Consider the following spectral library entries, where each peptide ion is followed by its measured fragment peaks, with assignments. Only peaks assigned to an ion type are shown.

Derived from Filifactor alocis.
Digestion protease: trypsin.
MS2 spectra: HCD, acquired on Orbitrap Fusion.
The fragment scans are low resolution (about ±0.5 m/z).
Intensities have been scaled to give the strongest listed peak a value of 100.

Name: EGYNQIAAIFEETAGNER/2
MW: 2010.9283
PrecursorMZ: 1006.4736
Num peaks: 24
304.14 9 y(2)
446.06 10 b(4)-H2O
464.05 8 b(4)
475.21 18 y(4)
546.28 12 y(5)
574.17 28 b(5)-H2O
592.18 12 b(5)
647.42 16 y(6)
687.30 19 b(6)-H2O
705.41 9 b(6)
758.28 12 b(7)-H2O or y(7)-H2O
776.24 22 y(7) or b(7)
830.17 11 b(8)-NH3
905.31 22 y(8)
1052.34 100 y(9)
1053.34 49 y(9) iso1
1165.39 53 y(10)
1166.39 24 y(10) iso1
1236.40 54 y(11)
1237.46 34 y(11) iso1
1307.47 89 y(12)
1308.45 64 y(12) iso1
1420.62 26 y(13)
1421.63 21 y(13) iso1
Probability: 99%

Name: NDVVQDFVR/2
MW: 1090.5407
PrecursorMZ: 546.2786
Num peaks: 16
175.07 7 y(1)
202.10 19 a(2)
213.13 16 b(2)-NH3
229.95 78 b(2)
301.21 6 a(3)
329.09 54 b(3)
421.22 18 y(3)
536.32 20 y(4)
664.28 74 y(5)
665.26 22 y(5) iso1
763.34 100 y(6)
764.38 50 y(6) iso1
862.40 51 y(7)
863.41 14 y(7) iso1
977.54 9 y(8)
978.45 6 y(8) iso1
Probability: 99%

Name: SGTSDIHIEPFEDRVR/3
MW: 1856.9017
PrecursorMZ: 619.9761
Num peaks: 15
245.98 9 b(3)
430.14 12 y(3) or b(5)-H2O
448.02 10 b(5)
459.79 39 y(7)^2
471.11 12 b(9)^2 or y(11)^3
524.28 12 y(8)^2
538.40 19 y(13)^3
572.15 35 y(14)^3
581.13 46 y(9)^2
591.08 15 y(15)^3
614.05 58 precursor-H2O^3
649.42 100 y(10)^2
706.03 40 y(11)^2
763.36 24 y(12)^2
806.91 45 y(13)^2
Probability: 99%